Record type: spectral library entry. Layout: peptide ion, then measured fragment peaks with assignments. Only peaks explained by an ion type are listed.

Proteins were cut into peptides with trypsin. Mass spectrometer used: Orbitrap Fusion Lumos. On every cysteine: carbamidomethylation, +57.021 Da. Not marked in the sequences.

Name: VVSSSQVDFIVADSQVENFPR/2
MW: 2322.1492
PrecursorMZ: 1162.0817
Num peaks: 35
171.149 5 a2+
175.118 6 y1+
199.143 10 b2+
216.098 6 internal-SQ
228.134 4 internal-QV
255.145 6 y2-NH3+
263.102 4 internal-DF
272.171 14 y2+
343.161 6 internal-QVD
362.171 4 internal-VDF
376.187 4 internal-DFI
390.163 4 internal-SSSQ
419.241 6 y3+
430.194 5 internal-SQVD
442.229 4 b5-H2O+
471.219 5 internal-QVEN
475.256 5 internal-VDFI
533.283 17 y4+
570.288 5 b6-H2O+
588.300 7 b6+
662.328 12 y5+
687.371 4 b7+
761.397 7 y6+
802.386 5 b8+
889.456 5 y7+
976.486 69 y8+
1074.493 4 y9-NH3+
1091.513 30 y9+
1261.625 100 y11+
1374.705 44 y12+
1521.778 42 y13+
1619.777 4 y14-NH3+
1636.799 65 y14+
1735.865 31 y15+
1863.939 8 y16+
Confidence: very strong

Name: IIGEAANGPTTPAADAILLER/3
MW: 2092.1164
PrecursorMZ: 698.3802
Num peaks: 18
169.097 6 internal-PA
175.119 9 y1+
199.180 18 a2+
227.175 8 b2+
240.134 4 internal-PAA
258.108 4 internal-GEA
355.161 11 internal-PAAD
417.246 6 y3+
530.327 17 y4+
643.413 15 y5+
714.449 25 y6+
726.368 3 b8+
829.474 26 y7+
900.511 36 y8+
971.546 30 y9+
1007.509 4 b11-H2O+
1068.599 100 y10+
1169.641 5 y11+
Confidence: very strong

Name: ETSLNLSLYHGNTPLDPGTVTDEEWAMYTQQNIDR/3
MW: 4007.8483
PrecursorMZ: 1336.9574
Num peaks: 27
175.119 26 y1+
228.134 10 internal-LN
238.118 13 internal-PGT-H2O
256.128 9 internal-PGT
290.145 10 y2+
300.120 9 b3-H2O+
326.171 12 internal-PLD
517.271 9 y4+
571.270 12 b10-NH3++
640.324 8 b6-H2O+
645.329 24 y5+
773.380 21 y6+
874.432 54 y7+
1037.496 93 y8+
1158.579 8 b10+
1168.531 87 y9+
1239.573 100 y10+
1412.676 19 b13-H2O+
1425.644 29 y11+
1426.657 33 y11+ 13C
1430.679 23 b13+
1554.685 24 y12+
1737.860 10 b16-H2O+
1738.833 21 b16-NH3+
1755.839 37 b16+
1798.766 9 y14+
1899.812 28 y15+
Confidence: very strong

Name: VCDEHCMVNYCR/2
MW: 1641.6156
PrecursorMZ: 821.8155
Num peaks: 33
136.073 4 immonium Y
175.119 10 y1+
232.111 4 a2+
249.098 5 internal-EH-H2O
260.106 5 b2+
267.108 8 internal-EH
276.064 10 internal-CD
292.078 3 internal-CM
298.096 6 internal-HC
318.123 9 y2-NH3+
335.150 7 y2+
375.133 9 b3+
382.134 4 internal-DEH
405.106 5 internal-CDE
481.186 5 y3-NH3+
498.211 8 y3+
542.166 8 internal-CDEH
595.227 8 y4-NH3+
612.255 23 y4+
613.242 12 a5+
641.233 10 b5+
711.319 25 y5+
801.265 8 b6+
842.360 49 y6+
932.299 5 b7+
985.360 5 y7-NH3+
1002.390 100 y7+
1122.422 4 y8-NH3+
1139.446 48 y8+
1250.470 11 y9-H2O+
1268.486 13 y9+
1383.518 17 y10+
1543.551 26 y11+
Confidence: very strong